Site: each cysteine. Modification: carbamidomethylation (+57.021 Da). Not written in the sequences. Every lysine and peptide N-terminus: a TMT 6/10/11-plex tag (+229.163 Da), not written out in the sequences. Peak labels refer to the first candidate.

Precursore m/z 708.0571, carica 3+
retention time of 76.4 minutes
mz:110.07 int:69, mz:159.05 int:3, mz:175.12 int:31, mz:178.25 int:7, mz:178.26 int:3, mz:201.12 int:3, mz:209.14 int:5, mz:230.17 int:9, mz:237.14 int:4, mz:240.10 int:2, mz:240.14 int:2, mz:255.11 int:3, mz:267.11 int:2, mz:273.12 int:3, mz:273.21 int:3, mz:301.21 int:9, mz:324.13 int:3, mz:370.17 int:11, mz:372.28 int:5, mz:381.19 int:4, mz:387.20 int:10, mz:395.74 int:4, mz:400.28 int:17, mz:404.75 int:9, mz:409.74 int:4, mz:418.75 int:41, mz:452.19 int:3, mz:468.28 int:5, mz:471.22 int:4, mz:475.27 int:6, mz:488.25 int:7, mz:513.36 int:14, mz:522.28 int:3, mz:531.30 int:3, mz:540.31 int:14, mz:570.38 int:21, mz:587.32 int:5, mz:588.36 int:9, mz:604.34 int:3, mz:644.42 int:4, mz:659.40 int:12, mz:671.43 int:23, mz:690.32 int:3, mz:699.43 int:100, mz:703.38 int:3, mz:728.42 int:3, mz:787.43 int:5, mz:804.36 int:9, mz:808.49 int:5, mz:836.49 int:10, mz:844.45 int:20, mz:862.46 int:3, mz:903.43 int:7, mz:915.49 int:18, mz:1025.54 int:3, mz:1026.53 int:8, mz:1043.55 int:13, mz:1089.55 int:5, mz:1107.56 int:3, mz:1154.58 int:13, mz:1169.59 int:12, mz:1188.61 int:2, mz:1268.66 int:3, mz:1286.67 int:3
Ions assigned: nothing assigned
First choice: unknown

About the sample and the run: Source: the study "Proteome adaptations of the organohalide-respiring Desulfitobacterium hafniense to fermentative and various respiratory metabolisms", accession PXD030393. Species: Desulfitobacterium hafniense DCB-2. Conditions of this sample: strain: DCB-2; material: cells; extract: OFF-Gel peptide fraction; fraction: 05. Protein cleavage by trypsin. For these measurements the instrument was Orbitrap Fusion Lumos and fragmentation was done by HCD.